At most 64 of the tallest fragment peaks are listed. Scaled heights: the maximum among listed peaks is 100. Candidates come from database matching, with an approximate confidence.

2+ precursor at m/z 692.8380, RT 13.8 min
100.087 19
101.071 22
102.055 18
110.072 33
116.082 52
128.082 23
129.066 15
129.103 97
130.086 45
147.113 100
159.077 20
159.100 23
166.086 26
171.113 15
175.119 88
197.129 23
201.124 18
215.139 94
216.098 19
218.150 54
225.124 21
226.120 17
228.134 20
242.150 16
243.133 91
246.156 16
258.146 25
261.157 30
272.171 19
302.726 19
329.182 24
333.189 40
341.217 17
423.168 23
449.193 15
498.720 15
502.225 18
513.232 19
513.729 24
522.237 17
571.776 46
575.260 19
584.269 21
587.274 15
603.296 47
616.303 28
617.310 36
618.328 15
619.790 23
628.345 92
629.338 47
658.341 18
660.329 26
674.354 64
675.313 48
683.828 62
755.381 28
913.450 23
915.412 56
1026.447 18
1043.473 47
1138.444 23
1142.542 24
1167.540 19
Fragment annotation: 147.113 -> y1 +K, 218.150 -> y2 +A, 618.328 -> y5 +RDE, 755.381 -> y6 +H, 915.412 -> y7 +C[+57.0215], 1043.473 -> y8 +Q, 522.237 -> y8^2, 1142.542 -> y9 +V, 571.776 -> y9^2, 243.133 -> b2 +EL, 1167.540 -> b9, 584.269 -> b9^2, 619.790 -> b10^2 +A, 129.103 -> y1-18, 130.086 -> y1-17, 201.124 -> y2-17, 329.182 -> y3-18, 1026.447 -> y8-17, 513.232 -> y8-18^2, 513.729 -> y8-17^2, 225.124 -> b2-18, 575.260 -> b9-18^2, 102.055 -> a1, 215.139 -> a2, 683.828 -> p-18^2, 228.134 -> int(VQ), 341.217 -> int(LVQ), 101.071 -> imm(Q), 110.072 -> imm(H)
Peptide: ELVQC[+57.0215]HRDEAK (confidence 99%)
PTMs: carbamidomethylation on C5 | Elemental formula: C56H93N19O20S | Matched intensity: 51% | Backbone bonds with an ion: 7 of 10 | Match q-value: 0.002 | Protein: Structural maintenance of chromosomes protein 4 (smc-4, Q20060) | Taxon: Caenorhabditis elegans | Stretches of unproven order: E1-L2, R7-E9

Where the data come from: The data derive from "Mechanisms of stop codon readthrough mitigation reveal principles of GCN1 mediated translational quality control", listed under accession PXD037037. The study's record names Caenorhabditis elegans and Homo sapiens. Cleaved with trypsin. Instrument used: Q Exactive HF. Fragmentation used: HCD.